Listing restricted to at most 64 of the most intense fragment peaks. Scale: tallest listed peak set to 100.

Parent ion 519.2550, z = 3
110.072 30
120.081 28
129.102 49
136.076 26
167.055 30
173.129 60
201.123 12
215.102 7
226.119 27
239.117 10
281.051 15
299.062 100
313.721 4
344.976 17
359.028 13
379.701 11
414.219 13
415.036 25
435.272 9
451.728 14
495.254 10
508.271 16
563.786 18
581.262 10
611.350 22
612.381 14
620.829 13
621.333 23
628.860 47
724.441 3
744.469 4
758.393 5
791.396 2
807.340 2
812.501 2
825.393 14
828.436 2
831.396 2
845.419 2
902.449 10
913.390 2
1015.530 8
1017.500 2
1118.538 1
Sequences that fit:
* EADPQLGSHADLFR [0.99]
Molecular formula: C67H102N20O23; Precursor mass error: +0.3 ppm; Backbone bonds with an ion: 7 of 13; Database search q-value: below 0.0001; Protein match: Polycomb protein SCMH1 (Scmh1, Q8K214); Position in protein: 608-621; Species: Mus musculus; Observed mass: 1554.743 Da
Peak assignments: imm H 110.072, imm F 120.081, y6 2+ 379.701, y11 3+ 414.219, y3 435.272, y8 2+ 451.728, y9 2+ 508.271, y10-NH3 2+ 563.786, y11 2+ 620.829, y5 621.333, y6 758.393, y7 845.419, y8 902.449, y9 1015.530

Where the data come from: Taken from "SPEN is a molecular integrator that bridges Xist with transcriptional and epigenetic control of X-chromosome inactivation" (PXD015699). The sample was taken from Mus musculus. Recorded for this sample: material: nuclear extract; extract: GFP-trap immunoprecipitate. The proteins underwent trypsin digestion. MS/MS on Q Exactive HF-X, fragmentation by HCD.